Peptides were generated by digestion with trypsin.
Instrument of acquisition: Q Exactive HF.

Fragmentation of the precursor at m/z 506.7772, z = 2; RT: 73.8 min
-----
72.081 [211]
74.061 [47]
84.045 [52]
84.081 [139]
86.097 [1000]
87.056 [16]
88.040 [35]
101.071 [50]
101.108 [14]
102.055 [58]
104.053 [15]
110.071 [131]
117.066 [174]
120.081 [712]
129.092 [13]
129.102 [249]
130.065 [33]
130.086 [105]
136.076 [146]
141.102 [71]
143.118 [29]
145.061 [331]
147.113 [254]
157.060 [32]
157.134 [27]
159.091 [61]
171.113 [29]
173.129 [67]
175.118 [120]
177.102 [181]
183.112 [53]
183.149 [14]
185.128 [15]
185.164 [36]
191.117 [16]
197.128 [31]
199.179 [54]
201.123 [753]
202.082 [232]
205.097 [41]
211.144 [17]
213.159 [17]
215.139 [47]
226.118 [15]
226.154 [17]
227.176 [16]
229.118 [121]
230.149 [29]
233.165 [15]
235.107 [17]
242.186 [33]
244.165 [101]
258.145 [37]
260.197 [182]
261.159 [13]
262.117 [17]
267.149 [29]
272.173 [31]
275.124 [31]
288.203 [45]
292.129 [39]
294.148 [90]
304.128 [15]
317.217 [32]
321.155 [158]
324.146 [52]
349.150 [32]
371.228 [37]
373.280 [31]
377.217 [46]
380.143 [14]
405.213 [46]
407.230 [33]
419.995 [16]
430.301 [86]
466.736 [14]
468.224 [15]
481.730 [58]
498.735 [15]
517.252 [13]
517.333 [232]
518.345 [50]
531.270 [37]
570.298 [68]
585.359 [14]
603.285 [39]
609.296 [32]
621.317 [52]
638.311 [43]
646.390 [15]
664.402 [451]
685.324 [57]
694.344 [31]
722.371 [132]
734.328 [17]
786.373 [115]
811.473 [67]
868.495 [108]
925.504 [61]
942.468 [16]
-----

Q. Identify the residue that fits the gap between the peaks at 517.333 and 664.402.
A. With a residue mass of 147.068, phenylalanine (F) matches the gap of 147.069.

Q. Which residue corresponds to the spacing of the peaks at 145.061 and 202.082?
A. The residue matching the gap of 57.021 is glycine (G), residue mass 57.021.

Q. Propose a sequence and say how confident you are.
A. SGGFFSGILK (prob. 99%)

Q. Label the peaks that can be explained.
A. 86.097 [Imm-L/I], 120.081 [Imm-F], 664.402 [y6], 145.061 [b2], 147.113 [y1], 129.102 [y1-H2O], 517.333 [y5], 202.082 [b3], 260.197 [y2], 177.102 [int. GF-CO], 117.066 [a2], 321.155 [a4], 84.081 [Imm-K-NH3], 868.495 [y8], 130.086 [y1-NH3], 430.301 [y4], 811.473 [y7], 925.504 [y9], 199.179 [int. IL-CO], 405.213 [int. FSGI], 205.097 [int. GF], 292.129 [int. FSG], 258.145 [int. SGI], 371.228 [int. SGIL], 242.186 [y2-H2O], 349.150 [b4], 373.280 [y3], 171.113 [int. GI], 143.118 [int. GI-CO], 262.117 [int. GGF], 235.107 [int. FS], 227.176 [int. IL], 646.390 [y6-H2O], 101.108 [Imm-K]

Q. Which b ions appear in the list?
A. b2, b3 and b4.

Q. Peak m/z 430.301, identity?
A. The peak at m/z 430.301 is y4: the last 4 residues (GILK), charge 1+.

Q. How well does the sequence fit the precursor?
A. Error in ppm: +0.9 (calculated m/z 506.7767).

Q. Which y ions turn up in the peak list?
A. y1, y2, y3, y4, y5, y6, y7, y8 and y9.